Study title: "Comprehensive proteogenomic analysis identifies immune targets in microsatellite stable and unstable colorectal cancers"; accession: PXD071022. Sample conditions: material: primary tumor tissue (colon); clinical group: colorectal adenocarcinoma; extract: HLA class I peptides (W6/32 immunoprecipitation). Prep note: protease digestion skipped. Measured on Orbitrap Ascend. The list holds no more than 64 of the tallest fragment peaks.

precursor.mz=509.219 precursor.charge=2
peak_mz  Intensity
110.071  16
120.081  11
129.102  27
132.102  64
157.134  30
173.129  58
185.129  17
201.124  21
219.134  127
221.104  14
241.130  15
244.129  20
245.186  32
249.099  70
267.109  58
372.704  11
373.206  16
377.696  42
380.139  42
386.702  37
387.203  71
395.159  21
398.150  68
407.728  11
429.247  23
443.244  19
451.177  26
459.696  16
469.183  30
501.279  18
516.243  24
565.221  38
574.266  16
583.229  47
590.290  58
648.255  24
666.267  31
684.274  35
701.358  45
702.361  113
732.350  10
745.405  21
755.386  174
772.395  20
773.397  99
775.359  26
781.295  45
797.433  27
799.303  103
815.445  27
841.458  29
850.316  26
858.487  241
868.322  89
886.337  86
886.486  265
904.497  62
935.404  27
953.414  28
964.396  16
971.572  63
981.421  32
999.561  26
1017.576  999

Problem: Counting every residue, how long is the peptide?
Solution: Residue count: 9.

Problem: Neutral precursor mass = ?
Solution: 1016.423 Da, obtained as 2 × (m/z − 1.00728).

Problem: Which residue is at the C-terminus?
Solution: Residue: leucine or isoleucine (L/I).

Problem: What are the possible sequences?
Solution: EHMANTDSI
Reliability: almost certain

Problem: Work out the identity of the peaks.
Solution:
  110.07 imm(H)
  132.10 y1
  201.12 y2-H2O
  219.13 y2
  249.10 b2-H2O
  267.11 b2
  380.14 b3-H2O
  398.15 b3
  451.18 b4-H2O
  469.18 b4
  565.22 b5-H2O
  583.23 b5
  666.27 b6-H2O
  684.27 b6
  781.30 b7-H2O
  799.30 b7
  868.32 b8-H2O
  886.34 b8

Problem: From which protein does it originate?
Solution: Homeodomain-interacting protein kinase 3 (HIPK3, Q9H422), residues 1009 to 1017.

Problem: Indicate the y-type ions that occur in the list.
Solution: y1 and y2.